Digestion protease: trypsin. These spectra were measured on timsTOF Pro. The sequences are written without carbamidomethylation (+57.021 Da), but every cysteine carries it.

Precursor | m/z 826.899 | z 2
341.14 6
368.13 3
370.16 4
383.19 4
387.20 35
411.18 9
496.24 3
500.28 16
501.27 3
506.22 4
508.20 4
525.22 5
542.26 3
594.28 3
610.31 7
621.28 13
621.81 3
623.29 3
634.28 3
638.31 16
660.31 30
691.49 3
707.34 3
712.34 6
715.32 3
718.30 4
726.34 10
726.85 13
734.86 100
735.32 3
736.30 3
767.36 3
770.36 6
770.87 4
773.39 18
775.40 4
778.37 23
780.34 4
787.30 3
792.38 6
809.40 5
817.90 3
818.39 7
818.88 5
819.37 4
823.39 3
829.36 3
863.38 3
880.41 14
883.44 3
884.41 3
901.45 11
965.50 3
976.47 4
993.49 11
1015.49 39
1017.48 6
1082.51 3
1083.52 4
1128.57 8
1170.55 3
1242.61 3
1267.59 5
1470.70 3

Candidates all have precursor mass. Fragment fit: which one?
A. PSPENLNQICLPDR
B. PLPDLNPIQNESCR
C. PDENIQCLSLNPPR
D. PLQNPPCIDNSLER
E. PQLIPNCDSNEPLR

Candidate A. How many b and y ions match? 16 for A, 1 for B, 2 for C, 1 for D and 1 for E.

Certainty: near certain, 99%
Identified fragments: 387.20 (y3 +PDR) | 500.28 (y4 +L) | 660.31 (y5 +C) | 773.39 (y6 +I) | 901.45 (y7 +Q) | 1015.49 (y8 +N) | 1128.57 (y9 +L) | 1242.61 (y10 +N) | 621.81 (y10²⁺) | 734.86 (y12²⁺ +PE) | 778.37 (y13²⁺ +S) | 411.18 (b4) | 525.22 (b5 +N) | 638.31 (b6 +L) | 880.41 (b8 +NQ) | 993.49 (b9 +I) | 370.16 (y3-NH3) | 883.44 (y7-H2O) | 726.34 (y12-NH3²⁺) | 508.20 (b5-NH3) | 621.28 (b6-NH3) | 735.32 (b7-NH3) | 863.38 (b8-NH3) | 976.47 (b9-NH3) | 383.19 (a4) | 610.31 (a6) | 817.90 (parent-H2O²⁺) | 818.39 (parent-NH3²⁺) | 341.14 (int(PEN)) | 726.85 (y12-NH3²⁺ isotope)